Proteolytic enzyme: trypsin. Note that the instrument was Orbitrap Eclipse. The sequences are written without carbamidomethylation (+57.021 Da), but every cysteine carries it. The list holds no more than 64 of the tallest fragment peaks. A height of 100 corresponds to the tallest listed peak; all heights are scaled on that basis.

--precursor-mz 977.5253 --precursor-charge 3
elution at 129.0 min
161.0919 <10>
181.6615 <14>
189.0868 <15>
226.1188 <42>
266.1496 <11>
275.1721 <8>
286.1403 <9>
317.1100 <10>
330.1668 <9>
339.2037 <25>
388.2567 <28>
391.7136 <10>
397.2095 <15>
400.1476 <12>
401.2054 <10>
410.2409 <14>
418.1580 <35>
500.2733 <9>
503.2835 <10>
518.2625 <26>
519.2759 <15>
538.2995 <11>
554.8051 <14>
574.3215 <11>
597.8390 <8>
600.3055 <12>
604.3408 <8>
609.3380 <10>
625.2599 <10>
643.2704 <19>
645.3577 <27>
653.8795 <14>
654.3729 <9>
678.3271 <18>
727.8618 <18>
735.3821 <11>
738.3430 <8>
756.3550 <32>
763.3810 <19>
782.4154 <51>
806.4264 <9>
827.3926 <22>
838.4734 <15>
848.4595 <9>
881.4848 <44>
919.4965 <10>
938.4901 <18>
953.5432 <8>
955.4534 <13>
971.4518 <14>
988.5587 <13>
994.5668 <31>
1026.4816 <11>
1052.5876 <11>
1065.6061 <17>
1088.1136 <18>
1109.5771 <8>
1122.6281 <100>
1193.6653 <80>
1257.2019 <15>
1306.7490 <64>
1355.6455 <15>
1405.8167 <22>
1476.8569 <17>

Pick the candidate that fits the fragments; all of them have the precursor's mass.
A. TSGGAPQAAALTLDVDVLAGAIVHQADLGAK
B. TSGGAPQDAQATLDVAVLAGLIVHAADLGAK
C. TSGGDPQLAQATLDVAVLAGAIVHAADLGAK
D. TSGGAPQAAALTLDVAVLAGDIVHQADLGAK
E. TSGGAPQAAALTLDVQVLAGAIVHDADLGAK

It is C, TSGGDPQLAQATLDVAVLAGAIVHAADLGAK.

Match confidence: confident, 99%
Fragment matches: y3 275.1721, y4 388.2567, y5 503.2835, y6 574.3215, y7 645.3577, y8 782.4154, y8²⁺ 391.7136, y9 881.4848, y10 994.5668, y11 1065.6061, y12 1122.6281, y13 1193.6653, y14 1306.7490, y14²⁺ 653.8795, y15 1405.8167, y16 1476.8569, y21²⁺ 988.5587, y22²⁺ 1052.5876, y23²⁺ 1088.1136, y26²⁺ 1257.2019, b2 189.0868, b5 418.1580, b7 643.2704, b8 756.3550, b9 827.3926, b10 955.4534, b11 1026.4816, b14 1355.6455, b5-H2O 400.1476, b7-H2O 625.2599, b8-H2O 738.3430, a2 161.0919, internal PQ 226.1188, internal DVA 286.1403, internal SGGD 317.1100, internal TLD 330.1668, internal PQL 339.2037, internal ATLD 401.2054, internal PQLA 410.2409, internal PQLAQ 538.2995, internal PQLAQA 609.3380